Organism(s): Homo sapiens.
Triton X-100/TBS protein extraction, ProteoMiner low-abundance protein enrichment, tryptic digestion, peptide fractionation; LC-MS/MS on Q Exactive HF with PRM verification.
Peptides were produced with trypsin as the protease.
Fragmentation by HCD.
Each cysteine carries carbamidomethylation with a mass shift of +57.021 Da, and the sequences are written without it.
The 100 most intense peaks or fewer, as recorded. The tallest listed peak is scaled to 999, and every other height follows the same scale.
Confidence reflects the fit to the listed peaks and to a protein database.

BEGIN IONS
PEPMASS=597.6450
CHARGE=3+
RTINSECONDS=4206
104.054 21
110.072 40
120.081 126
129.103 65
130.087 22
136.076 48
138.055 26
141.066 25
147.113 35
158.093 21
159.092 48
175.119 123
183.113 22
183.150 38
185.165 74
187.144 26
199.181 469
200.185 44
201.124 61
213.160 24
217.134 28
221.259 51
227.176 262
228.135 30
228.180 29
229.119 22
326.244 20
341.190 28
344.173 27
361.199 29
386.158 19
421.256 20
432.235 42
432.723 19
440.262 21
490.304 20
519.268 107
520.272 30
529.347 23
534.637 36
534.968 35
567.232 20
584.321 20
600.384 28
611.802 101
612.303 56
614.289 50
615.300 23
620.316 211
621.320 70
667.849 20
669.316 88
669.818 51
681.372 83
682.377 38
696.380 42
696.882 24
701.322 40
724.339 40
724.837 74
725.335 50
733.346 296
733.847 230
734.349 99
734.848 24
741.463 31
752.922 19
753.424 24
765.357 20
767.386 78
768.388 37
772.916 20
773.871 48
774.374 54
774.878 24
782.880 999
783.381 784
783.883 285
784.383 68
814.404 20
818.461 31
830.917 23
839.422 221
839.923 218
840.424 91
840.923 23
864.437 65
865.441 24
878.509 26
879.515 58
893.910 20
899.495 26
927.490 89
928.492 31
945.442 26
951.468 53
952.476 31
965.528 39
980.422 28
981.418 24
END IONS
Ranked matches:
1. LLVQDRDSPFTSAWR - 0.99
PTMs: none | Chemical formula: C80H123N23O24 | Theoretical neutral mass: 1789.9111 Da | Error: +1.1 ppm | Explained intensity: 80% | Protein: Cadherin-like protein 26 (CDH26, Q8IXH8) | Residues: 296-310 | Organism: Homo sapiens | Precursor neutral mass: 1789.913 Da
Ion assignments:
* 782.880 = y13++
* 783.381 = y13++ isotope
* 199.181 = a2
* 733.346 = y12++
* 783.883 = y13++ 2nd isotope
* 227.176 = b2
* 733.847 = y12++ isotope
* 839.422 = y14++
* 839.923 = y14++ isotope
* 620.316 = y5
* 120.081 = imm. F
* 175.119 = y1
* 519.268 = y4
* 611.802 = y10++
* 734.349 = y12++ 2nd isotope
* 840.424 = y14++ 2nd isotope
* 927.490 = b8
* 669.316 = y11++
* 767.386 = y6
* 185.165 = internal LV-CO
* 724.837 = y12-NH3++
* 621.320 = y5 isotope
* 784.383 = y13++ 3rd isotope
* 864.437 = y7
* 612.303 = y10++ isotope
* 774.374 = y13-H2O++ isotope
* 951.468 = y8
* 669.818 = y11++ isotope
* 725.335 = y12-NH3++ isotope
* 159.092 = imm. W
* 773.871 = y13-H2O++
* 200.185 = a2 isotope
* 432.235 = y3
* 724.339 = y12-H2O++
* 768.388 = y6 isotope
* 952.476 = y8 isotope
* 928.492 = b8 isotope
* 228.135 = internal VQ
* 520.272 = y4 isotope
* 228.180 = b2 isotope
* 361.199 = y2
* 344.173 = y2-NH3
* 899.495 = a8
* 213.160 = internal LV
* 865.441 = y7 isotope
* 774.878 = y13-H2O++ 2nd isotope
* 734.848 = y12++ 3rd isotope
* 840.923 = y14++ 3rd isotope
* 830.917 = y14-NH3++
* 158.093 = y1-NH3
* 326.244 = b3
* 432.723 = y7++